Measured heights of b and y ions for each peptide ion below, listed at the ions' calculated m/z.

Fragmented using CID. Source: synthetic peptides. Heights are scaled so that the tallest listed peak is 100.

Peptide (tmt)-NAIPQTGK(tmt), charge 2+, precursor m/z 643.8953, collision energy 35
344.213 ... 6% [b1]
376.276 ... 9% [y1]
380.232 ... 1% [y5^2]
415.250 ... 30% [b2]
433.297 ... 4% [y2]
472.292 ... 1% [y7^2]
528.334 ... 72% [b3]
534.345 ... 6% [y3]
625.387 ... 15% [b4]
753.446 ... 2% [b5]
759.456 ... 100% [y5]
854.493 ... 2% [b6]
872.540 ... 7% [y6]
911.515 ... 2% [b7]
943.577 ... 4% [y7]

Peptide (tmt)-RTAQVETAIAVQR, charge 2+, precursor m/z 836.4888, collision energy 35
303.178 ... 5% [y2]
329.206 ... 1% [y6^2]
379.730 ... 1% [y7^2]
386.271 ... 14% [b1]
402.246 ... 5% [y3]
444.251 ... 4% [y8^2]
457.766 ... 10% [b6^2]
473.283 ... 7% [y4]
487.319 ... 4% [b2]
493.785 ... 3% [y9^2]
508.290 ... 11% [b7^2]
543.809 ... 45% [b8^2]
558.356 ... 5% [b3]
586.367 ... 12% [y5]
593.333 ... 3% [y11^2]
600.351 ... 53% [b9^2]
635.869 ... 88% [b10^2]
643.857 ... 4% [y12^2]
657.404 ... 12% [y6]
685.404 ... 27% [b11^2]
686.415 ... 14% [b4]
749.433 ... 56% [b12^2]
758.452 ... 100% [y7]
785.483 ... 18% [b5]
887.495 ... 16% [y8]
914.526 ... 44% [b6]
986.563 ... 14% [y9]
1015.573 ... 5% [b7]
1086.610 ... 10% [b8]
1114.621 ... 10% [y10]
1185.659 ... 21% [y11]
1199.695 ... 18% [b9]
1270.732 ... 22% [b10]
1286.706 ... 37% [y12]
1369.800 ... 23% [b11]
1497.859 ... 56% [b12]

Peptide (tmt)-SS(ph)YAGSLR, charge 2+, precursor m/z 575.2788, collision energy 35
175.119 ... 30% [y1]
216.632 ... 1% [y4^2]
252.150 ... 2% [y5^2]
288.203 ... 16% [y2]
317.202 ... 10% [b1]
333.682 ... 3% [y6^2]
375.235 ... 20% [y3]
417.181 ... 4% [y7^2]
432.257 ... 50% [y4]
484.201 ... 30% [b2]
503.294 ... 41% [y5]
647.264 ... 12% [b3]
666.357 ... 100% [y6]
718.301 ... 35% [b4]
775.323 ... 23% [b5]
833.355 ... 7% [y7]
862.355 ... 6% [b6]
975.439 ... 28% [b7]

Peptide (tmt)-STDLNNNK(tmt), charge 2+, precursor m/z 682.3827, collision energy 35
317.202 ... 11% [b1]
376.276 ... 22% [y1]
418.250 ... 5% [b2]
490.319 ... 12% [y2]
533.277 ... 100% [b3]
604.362 ... 3% [y3]
646.361 ... 24% [b4]
718.405 ... 12% [y4]
760.404 ... 8% [b5]
831.489 ... 97% [y5]
874.447 ... 9% [b6]
946.516 ... 12% [y6]
988.490 ... 7% [b7]
1047.563 ... 14% [y7]

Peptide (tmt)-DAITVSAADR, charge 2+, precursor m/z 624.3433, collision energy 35
175.119 ... 6% [y1]
260.130 ... 1% [y5^2]
290.146 ... 1% [y2]
309.664 ... 1% [y6^2]
345.197 ... 53% [b1]
360.188 ... 3% [y7^2]
361.183 ... 1% [y3]
416.234 ... 42% [b2]
416.730 ... 8% [y8^2]
432.220 ... 9% [y4]
452.248 ... 2% [y9^2]
519.252 ... 24% [y5]
529.318 ... 66% [b3]
618.321 ... 12% [y6]
630.366 ... 23% [b4]
719.368 ... 52% [y7]
729.434 ... 41% [b5]
816.466 ... 33% [b6]
832.452 ... 31% [y8]
887.504 ... 26% [b7]
903.489 ... 59% [y9]
958.541 ... 24% [b8]
1073.568 ... 100% [b9]

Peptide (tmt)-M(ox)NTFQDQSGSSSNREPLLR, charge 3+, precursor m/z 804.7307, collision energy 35
498.340 ... 3% [y4]
715.871 ... 5% [y13^2]
773.384 ... 1% [y14^2]
783.484 ... 100% [y6]
957.926 ... 3% [b15^2]
982.450 ... 2% [b6]
1119.536 ... 2% [b18^2]

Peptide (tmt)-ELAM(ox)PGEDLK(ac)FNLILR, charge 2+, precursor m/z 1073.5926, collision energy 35
359.213 ... 16% [b1]
472.297 ... 35% [b2]
514.371 ... 10% [y4]
543.334 ... 77% [b3]
587.353 ... 6% [y9^2]
628.414 ... 12% [y5]
690.369 ... 42% [b4]
728.912 ... 11% [y12^2]
759.889 ... 3% [b11^2]
775.482 ... 27% [y6]
844.444 ... 6% [b6]
873.453 ... 13% [b13^2]
945.588 ... 16% [y7]
973.486 ... 11% [b7]
1058.672 ... 100% [y8]
1088.513 ... 38% [b8]
1173.699 ... 22% [y9]
1201.597 ... 8% [b9]
1359.763 ... 3% [y11]
1371.703 ... 9% [b10]
1456.816 ... 95% [y12]
1518.771 ... 2% [b11]
1632.814 ... 2% [b12]
1674.888 ... 7% [y14]
1745.898 ... 2% [b13]
1787.972 ... 6% [y15]
1858.982 ... 2% [b14]
1972.066 ... 5% [b15]

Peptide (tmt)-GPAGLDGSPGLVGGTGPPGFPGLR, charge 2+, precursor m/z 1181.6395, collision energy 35
442.277 ... 7% [y4]
455.282 ... 6% [b3]
512.303 ... 11% [b4]
589.346 ... 2% [y5]
625.387 ... 11% [b5]
646.367 ... 2% [y6]
739.909 ... 4% [y16^2]
740.414 ... 98% [b6]
743.420 ... 4% [y7]
797.435 ... 9% [b7]
840.473 ... 15% [y8]
884.468 ... 31% [b8]
897.494 ... 15% [y9]
981.520 ... 2% [b9]
998.542 ... 5% [y10]
1038.542 ... 10% [b10]
1055.563 ... 7% [y11]
1112.585 ... 33% [y12]
1151.626 ... 14% [b11]
1211.653 ... 14% [y13]
1250.694 ... 18% [b12]
1307.716 ... 4% [b13]
1324.737 ... 3% [y14]
1364.737 ... 3% [b14]
1381.759 ... 4% [y15]
1465.785 ... 6% [b15]
1478.811 ... 55% [y16]
1522.806 ... 8% [b16]
1565.844 ... 6% [y17]
1619.859 ... 2% [b17]
1622.865 ... 100% [y18]
1737.892 ... 10% [y19]
1773.933 ... 1% [b19]
1850.976 ... 2% [y20]
1907.997 ... 4% [y21]
1921.002 ... 6% [b20]

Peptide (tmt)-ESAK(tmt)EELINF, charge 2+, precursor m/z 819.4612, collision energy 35
359.213 ... 4% [b1]
446.245 ... 2% [b2]
502.295 ... 10% [b5^2]
517.282 ... 1% [b3]
566.816 ... 46% [b6^2]
623.358 ... 72% [b7^2]
679.900 ... 48% [b8^2]
736.922 ... 100% [b9^2]
874.540 ... 2% [b4]
1003.582 ... 3% [b5]
1121.640 ... 2% [y7]
1132.625 ... 4% [b6]
1192.677 ... 2% [y8]
1245.709 ... 4% [b7]
1279.710 ... 5% [y9]
1358.793 ... 4% [b8]

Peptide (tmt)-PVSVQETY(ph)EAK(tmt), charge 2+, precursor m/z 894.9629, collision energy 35
327.223 ... 2% [b1]
376.276 ... 70% [y1]
426.291 ... 100% [b2]
447.313 ... 72% [y2]
513.323 ... 86% [b3]
576.355 ... 22% [y3]
589.271 ... 6% [y7^2]
612.392 ... 78% [b4]
638.805 ... 2% [y8^2]
731.855 ... 5% [y10^2]
740.450 ... 81% [b5]
819.385 ... 36% [y4]
869.493 ... 75% [b6]
920.433 ... 61% [y5]
970.541 ... 25% [b7]
1049.475 ... 3% [y6]
1177.534 ... 2% [y7]
1213.570 ... 7% [b8]
1276.602 ... 35% [y8]
1342.613 ... 34% [b9]
1363.634 ... 74% [y9]
1413.650 ... 38% [b10]
1462.703 ... 18% [y10]

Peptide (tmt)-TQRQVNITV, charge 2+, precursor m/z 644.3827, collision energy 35
219.134 ... 4% [y2]
331.218 ... 2% [b1]
372.222 ... 5% [b4^2]
421.756 ... 7% [b5^2]
459.276 ... 3% [b2]
478.777 ... 63% [b6^2]
479.277 ... 28% [y8^2]
535.319 ... 72% [b7^2]
585.843 ... 100% [b8^2]
615.378 ... 5% [b3]
743.436 ... 2% [b4]
829.489 ... 2% [y7]
842.505 ... 7% [b5]
956.547 ... 10% [b6]
957.548 ... 10% [y8]
1069.632 ... 10% [b7]